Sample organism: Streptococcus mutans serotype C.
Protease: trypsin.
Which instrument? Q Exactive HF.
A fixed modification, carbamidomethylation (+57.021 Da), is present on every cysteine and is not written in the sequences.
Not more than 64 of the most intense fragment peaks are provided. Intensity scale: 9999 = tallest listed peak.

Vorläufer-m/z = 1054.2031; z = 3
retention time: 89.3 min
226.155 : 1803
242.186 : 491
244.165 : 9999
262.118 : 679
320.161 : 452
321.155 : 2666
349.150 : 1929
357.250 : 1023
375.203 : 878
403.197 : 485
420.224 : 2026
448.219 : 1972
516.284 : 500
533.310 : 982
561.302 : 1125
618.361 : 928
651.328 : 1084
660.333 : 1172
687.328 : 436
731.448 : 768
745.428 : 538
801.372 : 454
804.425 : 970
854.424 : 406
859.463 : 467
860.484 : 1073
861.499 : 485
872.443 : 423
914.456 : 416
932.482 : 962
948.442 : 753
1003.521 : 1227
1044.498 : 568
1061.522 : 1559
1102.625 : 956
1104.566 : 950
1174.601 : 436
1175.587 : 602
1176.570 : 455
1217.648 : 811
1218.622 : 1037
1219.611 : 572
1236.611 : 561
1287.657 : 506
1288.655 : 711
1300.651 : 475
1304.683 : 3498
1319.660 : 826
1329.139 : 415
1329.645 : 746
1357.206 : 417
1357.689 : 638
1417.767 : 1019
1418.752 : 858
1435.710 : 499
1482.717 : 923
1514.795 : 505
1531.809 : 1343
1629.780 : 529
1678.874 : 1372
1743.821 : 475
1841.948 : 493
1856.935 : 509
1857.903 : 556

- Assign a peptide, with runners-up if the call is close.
  1. GAGYVLKDQATNTYFNISDNKEINFLPK (99%)

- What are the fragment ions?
  226.155 y2-H2O+, 242.186 internal LK, 244.165 y2+, 262.118 internal FN, 320.161 internal GYV, 321.155 a4+, 349.150 b4+, 357.250 y3+, 375.203 internal FNI, 420.224 a5+, 448.219 b5+, 533.310 a6+, 561.302 b6+, 618.361 y5+, 651.328 b13-H2O++, 660.333 b13++, 731.448 y6+, 804.425 b8+, 860.484 y7+, 932.482 b9+, 1003.521 b10+, 1102.625 y9+, 1104.566 b11+, 1217.648 y10+, 1218.622 b12+, 1236.611 y21++, 1287.657 y11-NH3+, 1288.655 y11-NH3+ 13C, 1300.651 y22++, 1304.683 y11+, 1319.660 b13+, 1329.139 b24++, 1329.645 b24++ 13C, 1357.206 y23++, 1417.767 y12+, 1482.717 b14+, 1514.795 y13-NH3+, 1531.809 y13+, 1629.780 b15+, 1678.874 y14+, 1743.821 b16+, 1841.948 y15+